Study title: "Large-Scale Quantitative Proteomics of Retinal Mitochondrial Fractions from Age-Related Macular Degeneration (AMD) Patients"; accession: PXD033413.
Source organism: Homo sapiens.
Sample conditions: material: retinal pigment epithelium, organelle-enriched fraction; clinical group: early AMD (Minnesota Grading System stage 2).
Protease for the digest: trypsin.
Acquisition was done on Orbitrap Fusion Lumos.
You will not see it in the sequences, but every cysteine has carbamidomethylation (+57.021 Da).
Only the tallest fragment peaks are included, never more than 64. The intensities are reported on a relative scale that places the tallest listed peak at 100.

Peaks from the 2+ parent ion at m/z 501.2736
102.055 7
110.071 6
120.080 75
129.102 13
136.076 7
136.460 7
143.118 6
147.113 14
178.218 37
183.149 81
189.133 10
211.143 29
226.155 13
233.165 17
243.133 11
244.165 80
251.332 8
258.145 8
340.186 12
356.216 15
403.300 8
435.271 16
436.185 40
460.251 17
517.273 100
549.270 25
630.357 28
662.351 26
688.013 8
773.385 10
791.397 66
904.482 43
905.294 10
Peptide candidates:
1. IPEHSPPPK - medium
2. PIEHSPPPK - very low
Matched peaks (best match):
* 147.113 = y1
* 244.165 = y2
* 662.351 = y6
* 791.397 = y7
* 211.143 = b2
* 340.186 = b3
* 129.102 = y1-H2O
* 226.155 = y2-H2O
* 773.385 = y7-H2O
* 183.149 = a2
* 102.055 = Imm-E
* 110.071 = Imm-H